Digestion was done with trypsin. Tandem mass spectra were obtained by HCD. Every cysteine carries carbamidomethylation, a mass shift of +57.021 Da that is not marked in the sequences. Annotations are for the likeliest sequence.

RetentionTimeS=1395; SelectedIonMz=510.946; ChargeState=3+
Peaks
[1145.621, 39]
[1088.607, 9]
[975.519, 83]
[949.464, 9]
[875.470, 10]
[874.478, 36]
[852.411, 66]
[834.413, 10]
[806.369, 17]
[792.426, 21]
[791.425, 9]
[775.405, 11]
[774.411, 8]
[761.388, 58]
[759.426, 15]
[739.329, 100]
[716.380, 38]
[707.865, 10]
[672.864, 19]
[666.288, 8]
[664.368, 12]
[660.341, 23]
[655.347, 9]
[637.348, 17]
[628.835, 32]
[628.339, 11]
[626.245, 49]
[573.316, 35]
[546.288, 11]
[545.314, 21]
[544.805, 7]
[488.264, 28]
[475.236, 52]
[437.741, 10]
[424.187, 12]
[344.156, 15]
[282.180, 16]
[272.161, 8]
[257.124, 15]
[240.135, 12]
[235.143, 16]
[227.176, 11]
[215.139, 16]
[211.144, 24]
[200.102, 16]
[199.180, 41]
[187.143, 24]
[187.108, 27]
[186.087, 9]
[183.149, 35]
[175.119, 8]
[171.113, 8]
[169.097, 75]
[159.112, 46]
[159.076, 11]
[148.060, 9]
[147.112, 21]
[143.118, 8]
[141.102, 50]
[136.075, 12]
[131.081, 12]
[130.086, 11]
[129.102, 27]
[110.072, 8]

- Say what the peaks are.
  147.112 y1+ | 545.314 y4+ | 660.341 y5+ | 761.388 y6+ | 874.478 y7+ | 437.741 y7++ | 975.519 y8+ | 488.264 y8++ | 1088.607 y9+ | 544.805 y9++ | 1145.621 y10+ | 573.316 y10++ | 637.348 y11++ | 672.864 y12++ | 716.380 y13++ | 187.108 b2+ | 129.102 y1-H2O+ | 130.086 y1-NH3+ | 628.339 y11-H2O++ | 628.835 y11-NH3++ | 707.865 y13-NH3++ | 169.097 b2-H2O+ | 240.135 b3-H2O+ | 159.112 a2+ | 131.081 internal SA-CO | 143.118 internal GI-CO | 159.076 internal SA | 171.113 internal GI | 186.087 internal QG | 187.143 internal IT-CO | 200.102 internal AQ | 215.139 internal IT | 257.124 internal AQG | 272.161 internal GIT | 344.156 internal SAQG

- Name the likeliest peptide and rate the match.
  VSAQGITLTDNQRK (confidence 99%)

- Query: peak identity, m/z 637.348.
  m/z 637.348: y11++, the last 11 residues (QGITLTDNQRK), charge 2+.